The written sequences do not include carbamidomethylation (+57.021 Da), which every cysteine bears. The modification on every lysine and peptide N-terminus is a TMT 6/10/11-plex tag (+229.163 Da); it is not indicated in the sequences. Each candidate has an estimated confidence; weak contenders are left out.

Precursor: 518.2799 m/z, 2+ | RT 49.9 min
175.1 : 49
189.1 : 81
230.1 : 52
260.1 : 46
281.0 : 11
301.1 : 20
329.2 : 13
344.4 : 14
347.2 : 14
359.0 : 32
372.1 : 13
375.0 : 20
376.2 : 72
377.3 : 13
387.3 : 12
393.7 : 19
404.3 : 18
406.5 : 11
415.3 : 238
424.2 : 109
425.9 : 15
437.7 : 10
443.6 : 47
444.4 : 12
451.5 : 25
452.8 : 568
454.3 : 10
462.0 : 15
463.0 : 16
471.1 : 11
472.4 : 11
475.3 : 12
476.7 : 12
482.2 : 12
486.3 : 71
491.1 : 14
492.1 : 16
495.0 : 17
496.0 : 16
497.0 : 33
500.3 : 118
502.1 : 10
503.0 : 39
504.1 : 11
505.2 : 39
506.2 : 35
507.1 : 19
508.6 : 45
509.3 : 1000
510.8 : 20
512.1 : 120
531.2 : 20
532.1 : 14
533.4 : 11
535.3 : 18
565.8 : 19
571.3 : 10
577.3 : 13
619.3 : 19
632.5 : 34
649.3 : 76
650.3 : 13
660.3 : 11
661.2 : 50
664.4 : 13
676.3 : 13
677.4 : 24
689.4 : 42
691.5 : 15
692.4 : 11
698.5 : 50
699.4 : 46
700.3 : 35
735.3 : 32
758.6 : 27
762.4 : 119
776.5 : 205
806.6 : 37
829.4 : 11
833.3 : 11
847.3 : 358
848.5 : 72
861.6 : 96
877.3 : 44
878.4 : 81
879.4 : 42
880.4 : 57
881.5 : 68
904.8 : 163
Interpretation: VSDTGSAGL, very high
Modifications: only the fixed ones; Formula: C40[13C]4H75N10[15N]O17; Monoisotopic mass: 1034.5447 Da; Bonds covered: 4 of 8; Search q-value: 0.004; Termini: one end was not made by the enzyme; Stretches of unproven order: V1-D3, G5-S6, G8-L9
Peak identities: 189.1 is y2, 260.1 is y3, 505.2 is y6, 632.5 is b4, 776.5 is b6, 847.3 is b7, 509.3 is p-H2O(2+), 848.5 is b7+i

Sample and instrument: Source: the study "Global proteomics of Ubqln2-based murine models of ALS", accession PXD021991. The study's record names Homo sapiens and Mus musculus. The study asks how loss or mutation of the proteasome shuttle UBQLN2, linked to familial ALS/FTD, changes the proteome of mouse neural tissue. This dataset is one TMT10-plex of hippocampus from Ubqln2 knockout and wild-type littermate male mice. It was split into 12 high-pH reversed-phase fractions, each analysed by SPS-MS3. Sample details: material: hippocampus; tmt channels: Ubqln2 knockout and wild type littermates mixed; method: TMT10-plex SPS-MS3, Orbitrap Fusion; fraction: 8. The protease here was trypsin. How were the ions fragmented? By CID. The fragment scans are low resolution (about ±0.5 m/z).